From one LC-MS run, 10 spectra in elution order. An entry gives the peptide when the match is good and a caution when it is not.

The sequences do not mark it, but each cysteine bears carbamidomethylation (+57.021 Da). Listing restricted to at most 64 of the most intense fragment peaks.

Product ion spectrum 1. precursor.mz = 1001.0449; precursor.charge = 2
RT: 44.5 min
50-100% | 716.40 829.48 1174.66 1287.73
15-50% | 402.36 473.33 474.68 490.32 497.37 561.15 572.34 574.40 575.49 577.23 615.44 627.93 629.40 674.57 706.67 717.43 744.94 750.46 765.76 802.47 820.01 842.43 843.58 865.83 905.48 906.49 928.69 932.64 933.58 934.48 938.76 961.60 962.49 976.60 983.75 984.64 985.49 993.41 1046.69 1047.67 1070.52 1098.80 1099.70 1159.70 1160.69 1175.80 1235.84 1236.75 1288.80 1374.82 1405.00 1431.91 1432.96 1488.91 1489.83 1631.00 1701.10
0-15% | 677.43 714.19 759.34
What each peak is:
mz,ion
402.36,y3
473.33,y4
574.40,y5
802.47,y7
933.58,y8
1046.69,y9
1160.69,y10
1288.80,y11
1631.00,y14
934.48,y8 iso1
Candidate peptides: {"IKENLDKNLMQ(+0.98)VTALNR": "speculative", "IKENLDKNLMQVTALN(+0.98)R": "speculative"}

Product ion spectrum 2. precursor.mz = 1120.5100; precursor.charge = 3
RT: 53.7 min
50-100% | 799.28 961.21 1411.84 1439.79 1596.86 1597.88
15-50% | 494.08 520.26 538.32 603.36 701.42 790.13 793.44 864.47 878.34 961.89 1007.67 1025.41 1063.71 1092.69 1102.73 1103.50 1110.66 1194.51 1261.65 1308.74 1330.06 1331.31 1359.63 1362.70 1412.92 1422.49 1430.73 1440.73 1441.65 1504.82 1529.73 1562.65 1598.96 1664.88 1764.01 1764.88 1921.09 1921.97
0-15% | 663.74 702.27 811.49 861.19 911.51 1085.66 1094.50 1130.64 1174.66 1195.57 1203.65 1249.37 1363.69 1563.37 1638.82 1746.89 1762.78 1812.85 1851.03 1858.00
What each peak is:
mz,ion
1174.66,y10
1261.65,y11
1362.70,y12
1596.86,y14
799.28,y14^2
1921.09,y18
961.21,y18^2
1330.06,y24^2
1411.84,y25^2
1504.82,y27^2
1562.65,y28^2
538.32,b5
701.42,b6
864.47,b7
1194.51,b10
1308.74,b11
1439.79,b12
1664.88,b15
1764.01,b16
520.26,b5-H2O
1746.89,b16-NH3
702.27,b6 iso1
1195.57,b10 iso1
1363.69,y12 iso1
1440.73,b12 iso1
1597.88,y14 iso1
1764.88,b16 iso1
1921.97,y18 iso1
Candidate peptides: {"VHDSVYYCVANMPGAVPHTSTYSLTN(+0.98)STMR": "good"}
Formula: C144H219N39O48S3
Monoisotopic mass: 3358.5057 Da
Explained intensity: 59%

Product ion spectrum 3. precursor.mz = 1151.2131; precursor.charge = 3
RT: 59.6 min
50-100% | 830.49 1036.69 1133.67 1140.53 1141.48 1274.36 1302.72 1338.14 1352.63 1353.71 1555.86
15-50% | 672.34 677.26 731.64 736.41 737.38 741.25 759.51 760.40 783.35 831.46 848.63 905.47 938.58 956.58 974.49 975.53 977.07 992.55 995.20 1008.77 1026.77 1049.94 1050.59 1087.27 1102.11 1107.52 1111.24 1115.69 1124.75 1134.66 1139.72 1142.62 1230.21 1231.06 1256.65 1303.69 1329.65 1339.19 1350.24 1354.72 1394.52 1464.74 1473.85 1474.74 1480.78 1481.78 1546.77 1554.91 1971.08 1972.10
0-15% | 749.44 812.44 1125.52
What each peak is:
mz,ion
736.41,y7
956.58,y9
1140.53,y11
1352.63,y13
1481.78,y14
1102.11,y21^2
1274.36,y25^2
1302.72,y26^2
1338.14,y27^2
1394.52,y28^2
1473.85,y30^2
848.63,b9
992.55,b11
1971.08,b21
1050.59,b22^2
759.51,b8-H2O
830.49,b9-H2O
974.49,b11-H2O
749.44,a8
977.07,b21-H2O^2 or y30-H2O^3
1464.74,y30-H2O^2 or y14-NH3
737.38,y7 iso1
760.40,b8-H2O iso1
831.46,b9-H2O iso1
1141.48,y11 iso1
1353.71,y13 iso1
1972.10,b21 iso1
Candidate peptides: {"GATIYGTLAGSGISADAHDIVQ(+0.98)PDPSGYGQASAM(+15.99)R": "fair", "GATIYGTLAGSGISADAHDIVQPDPSGYGQ(+0.98)ASAM(+15.99)R": "speculative"}

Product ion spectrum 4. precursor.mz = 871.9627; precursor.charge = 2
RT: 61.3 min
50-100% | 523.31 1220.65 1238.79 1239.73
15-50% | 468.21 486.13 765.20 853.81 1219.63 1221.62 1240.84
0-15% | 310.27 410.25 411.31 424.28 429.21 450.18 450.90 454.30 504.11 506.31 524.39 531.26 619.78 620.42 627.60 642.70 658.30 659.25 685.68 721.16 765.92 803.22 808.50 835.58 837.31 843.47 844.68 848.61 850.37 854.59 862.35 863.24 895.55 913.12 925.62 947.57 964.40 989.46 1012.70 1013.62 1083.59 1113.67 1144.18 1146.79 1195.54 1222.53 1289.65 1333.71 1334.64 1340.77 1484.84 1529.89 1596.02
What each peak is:
mz,ion
454.30,y3
895.55,y7
1220.65,y10
1333.71,y11
1529.89,y13
410.25,b4
523.31,b5
620.42,b6
848.61,b8
947.57,b9
1289.65,b12
506.31,b5-NH3
524.39,b5 iso1
1221.62,y10 iso1
1334.64,y11 iso1
Candidate peptides: {"VNPVIPEVVN(+0.98)QVCFK": "tentative", "VNPVIPEVVNQ(+0.98)VCFK": "tentative"}

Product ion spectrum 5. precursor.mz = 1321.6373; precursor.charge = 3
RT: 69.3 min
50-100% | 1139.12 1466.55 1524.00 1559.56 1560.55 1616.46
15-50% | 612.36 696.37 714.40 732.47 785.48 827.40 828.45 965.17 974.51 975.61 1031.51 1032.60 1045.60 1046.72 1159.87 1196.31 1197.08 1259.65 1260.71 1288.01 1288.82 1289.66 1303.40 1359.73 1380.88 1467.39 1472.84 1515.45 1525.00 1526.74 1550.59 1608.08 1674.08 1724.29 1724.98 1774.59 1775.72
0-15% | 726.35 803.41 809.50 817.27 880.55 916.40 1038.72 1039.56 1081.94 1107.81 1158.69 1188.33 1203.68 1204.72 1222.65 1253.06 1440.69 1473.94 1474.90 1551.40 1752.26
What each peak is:
mz,ion
612.36,y5
726.35,y6
827.40,y7
974.51,y8
1045.60,y9
1158.69,y10
1259.65,y11
965.17,y18^2
1038.72,y19^2
1081.94,y20^2
1139.12,y21^2
1253.06,y23^2
1288.82,y24^2
1380.88,y26^2
1466.55,y28^2
1524.00,y29^2
1616.46,y31^2
1674.08,y32^2
1724.29,y33^2
732.47,b7
916.40,b9
1031.51,b10
1203.68,b12
1303.40,b26^2
809.50,y7-H2O
714.40,b7-H2O
1440.69,b15-H2O
1359.73,a14
975.61,y8 iso1
1032.60,b10 iso1
1260.71,y11 iso1
Candidate peptides: {"IATETTDLADGDLAALN(+0.98)NSFGFGGHN(+0.98)VTLAFTNQHATR": "fair", "IATETTDLADGDLAALNN(+0.98)SFGFGGHN(+0.98)VTLAFTNQHATR": "speculative"}

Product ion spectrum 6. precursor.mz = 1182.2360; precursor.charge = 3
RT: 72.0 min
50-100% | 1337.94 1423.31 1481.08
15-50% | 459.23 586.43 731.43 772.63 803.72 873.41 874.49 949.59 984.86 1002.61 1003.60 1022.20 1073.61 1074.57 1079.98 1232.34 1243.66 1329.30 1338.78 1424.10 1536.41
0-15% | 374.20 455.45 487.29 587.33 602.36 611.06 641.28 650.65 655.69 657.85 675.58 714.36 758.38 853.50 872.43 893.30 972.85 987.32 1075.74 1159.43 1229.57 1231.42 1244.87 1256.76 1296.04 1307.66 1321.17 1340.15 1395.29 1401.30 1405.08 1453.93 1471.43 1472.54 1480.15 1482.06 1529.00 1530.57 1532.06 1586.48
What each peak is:
mz,ion
731.43,y6
873.41,y8
1002.61,y9
1073.61,y10
1243.66,y12
972.85,y18^2
1022.20,y19^2
1232.34,y23^2
1337.94,y25^2
1423.31,y27^2
1480.15,y28^2
987.32,y28^3
1586.48,y30^2
374.20,b3
487.29,b4
586.43,b5
1229.57,b11
1329.30,y25-H2O^2
1471.43,y28-H2O^2
853.50,b8-NH3
949.59,b9-H2O
Candidate peptides: {"LEMLVNGLPDFGTDVHDVN(+0.98)YAGIAEAAGFHSQR": "fair", "LEMLVNGLPDFGTDVHDVNYAGIAEAAGFHSQ(+0.98)R": "speculative"}

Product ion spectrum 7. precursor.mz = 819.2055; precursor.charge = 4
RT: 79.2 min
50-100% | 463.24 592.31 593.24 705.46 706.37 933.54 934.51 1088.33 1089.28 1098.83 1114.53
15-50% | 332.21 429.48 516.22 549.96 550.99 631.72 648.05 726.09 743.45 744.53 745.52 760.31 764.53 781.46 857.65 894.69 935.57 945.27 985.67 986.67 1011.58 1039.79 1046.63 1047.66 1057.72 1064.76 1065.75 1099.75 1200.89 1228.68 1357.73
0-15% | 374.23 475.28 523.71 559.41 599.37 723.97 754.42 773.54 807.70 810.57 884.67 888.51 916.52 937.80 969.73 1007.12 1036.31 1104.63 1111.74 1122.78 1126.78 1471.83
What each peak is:
mz,ion
332.21,y3
463.24,y4
592.31,y5
705.46,y6
933.54,y8
1046.63,y9
1039.79,y19^2
1088.33,y20^2
726.09,y20^3
857.65,b8
429.48,b8^2
985.67,b9
1098.83,b10
549.96,b10^2
648.05,b12^2
599.37,b17^3
1036.31,b19^2
1064.76,b20^2
1114.53,b21^2
743.45,b21^3
1228.68,b23^2
894.69,b25^3
937.80,b26^3
916.52,y8-NH3
706.37,y6 iso1
934.51,y8 iso1
986.67,b9 iso1
1099.75,b10 iso1
Candidate peptides: {"LHAIPVLLQLPVGAEDKFEGVIDLIEMNAK at M+1": "fair"}

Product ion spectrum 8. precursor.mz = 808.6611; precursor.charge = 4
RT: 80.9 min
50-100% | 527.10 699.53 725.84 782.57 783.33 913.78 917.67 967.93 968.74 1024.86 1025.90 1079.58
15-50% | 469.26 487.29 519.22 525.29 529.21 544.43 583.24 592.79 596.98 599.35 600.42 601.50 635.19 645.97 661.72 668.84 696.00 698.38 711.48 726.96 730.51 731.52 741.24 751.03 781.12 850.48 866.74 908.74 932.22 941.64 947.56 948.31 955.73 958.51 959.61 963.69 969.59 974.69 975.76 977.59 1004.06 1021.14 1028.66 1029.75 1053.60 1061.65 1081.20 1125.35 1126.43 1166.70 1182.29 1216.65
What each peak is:
mz,ion
948.31,y8
917.67,y16^2
967.93,y17^2
1024.86,y18^2
1081.20,y19^2
1216.65,y22^2
529.21,b6
600.42,b7
958.51,b11
1021.14,b21^2
645.97,y17^3 or y11^2
Candidate peptides: {"SALAN(+0.98)AASIASLLLTTETLVVDKPDDEDDDK": "fair"}

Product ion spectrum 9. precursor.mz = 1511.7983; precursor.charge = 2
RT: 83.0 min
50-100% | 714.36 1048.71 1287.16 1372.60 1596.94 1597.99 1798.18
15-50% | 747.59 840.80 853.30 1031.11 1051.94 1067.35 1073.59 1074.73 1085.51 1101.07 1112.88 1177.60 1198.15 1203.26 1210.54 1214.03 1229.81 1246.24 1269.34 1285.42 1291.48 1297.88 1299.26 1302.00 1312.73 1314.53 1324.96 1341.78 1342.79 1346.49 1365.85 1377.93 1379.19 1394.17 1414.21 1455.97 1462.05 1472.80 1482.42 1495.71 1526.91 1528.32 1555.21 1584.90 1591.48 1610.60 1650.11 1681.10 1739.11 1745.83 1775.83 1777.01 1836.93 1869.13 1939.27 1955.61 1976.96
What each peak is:
mz,ion
1085.51,y9
1455.97,y12
1526.91,y13
1597.99,y14
1798.18,y16
1869.13,y17
1048.71,y19^2
1681.10,b18
714.36,y6 or b8
Candidate peptides: {"SLGSANAINVVQATVAALQ(+0.98)QLEEPEEIAR": "tentative", "SLGSANAINVVQATVAALQQ(+0.98)LEEPEEIAR": "speculative"}

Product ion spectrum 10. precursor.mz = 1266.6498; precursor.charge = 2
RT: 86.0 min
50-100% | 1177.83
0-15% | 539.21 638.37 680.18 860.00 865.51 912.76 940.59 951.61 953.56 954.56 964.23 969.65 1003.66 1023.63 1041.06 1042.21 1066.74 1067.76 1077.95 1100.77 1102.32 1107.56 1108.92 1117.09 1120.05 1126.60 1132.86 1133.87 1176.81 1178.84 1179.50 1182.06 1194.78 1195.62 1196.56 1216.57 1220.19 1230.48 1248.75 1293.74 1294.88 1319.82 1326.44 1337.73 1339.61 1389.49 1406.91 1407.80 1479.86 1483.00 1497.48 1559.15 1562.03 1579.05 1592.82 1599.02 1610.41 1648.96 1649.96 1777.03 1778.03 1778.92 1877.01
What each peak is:
mz,ion
953.56,y9
1066.74,y10
1407.80,y13
1592.82,y15
1649.96,y16
1778.03,y18
1877.01,y19
940.59,b11
1337.73,b15
1177.83,y11-H2O
539.21,b6-H2O
638.37,b7-H2O
865.51,b10-H2O
1107.56,b13-H2O
1319.82,b15-H2O
1562.03,b17-H2O
954.56,y9 iso1
1178.84,y11-H2O iso1
1778.92,y18 iso1
Candidate peptides: {"EAAN(+0.98)GLVVGAGNALVQ(+0.98)IGSETDFVAK": "good"}
Formula: C110H178N28O40
Monoisotopic mass: 2531.2755 Da
Explained intensity: 52%

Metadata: The sample derives from Cutibacterium granulosum DSM 20700. Protease for the digest: trypsin. Run on Orbitrap Fusion Lumos, fragmented with CID. Fragment masses are of low resolution, good to about 0.5 m/z.